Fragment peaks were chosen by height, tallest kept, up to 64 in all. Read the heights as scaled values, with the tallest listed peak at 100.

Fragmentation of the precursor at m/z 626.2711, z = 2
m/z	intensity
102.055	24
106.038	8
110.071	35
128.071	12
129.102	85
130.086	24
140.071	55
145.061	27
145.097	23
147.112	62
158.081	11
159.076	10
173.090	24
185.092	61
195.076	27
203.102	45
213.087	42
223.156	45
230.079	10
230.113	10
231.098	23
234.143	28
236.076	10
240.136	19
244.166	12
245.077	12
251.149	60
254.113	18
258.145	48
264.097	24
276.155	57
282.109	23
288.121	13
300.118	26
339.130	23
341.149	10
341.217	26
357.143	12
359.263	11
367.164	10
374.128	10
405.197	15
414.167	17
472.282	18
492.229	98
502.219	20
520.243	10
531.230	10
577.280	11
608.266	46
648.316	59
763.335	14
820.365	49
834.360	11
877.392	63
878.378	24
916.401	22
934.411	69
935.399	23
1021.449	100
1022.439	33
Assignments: 102.055 -> a(1), 129.102 -> y(1)-H2O, 130.086 -> y(1)-NH3, 145.061 -> internal-SG, 147.112 -> y(1), 203.102 -> a(2), 213.087 -> b(2)-H2O, 231.098 -> b(2), 258.145 -> y(2)-H2O, 276.155 -> y(2), 300.118 -> b(3)-H2O, 357.143 -> b(4)-H2O, 405.197 -> y(3), 414.167 -> b(5)-H2O, 492.229 -> y(4), 502.219 -> y(11)-H2O^2+, 648.316 -> y(6), 763.335 -> y(7), 820.365 -> y(8), 877.392 -> y(9), 916.401 -> y(10)-H2O, 934.411 -> y(10), 1021.449 -> y(11)
Candidates, best first: {"ETSGGGDGVSEEK": "firm"}
Chemical formula: C48H78N14O25
Mass error: +1.1 ppm
Share of listed intensity explained: 55%
Bond coverage: 10 of 12
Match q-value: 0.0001
Measured neutral mass: 1250.528 Da
Stretches of unproven order: E1-T2, G8-V9

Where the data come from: Taxon: Danio rerio. Sample conditions: material: larval heads. The protein sample was treated with trypsin for digestion. The mass spectrometer was Q Exactive. Fragment m/z values are singly charged equivalents where a charge could be assigned, and as recorded otherwise.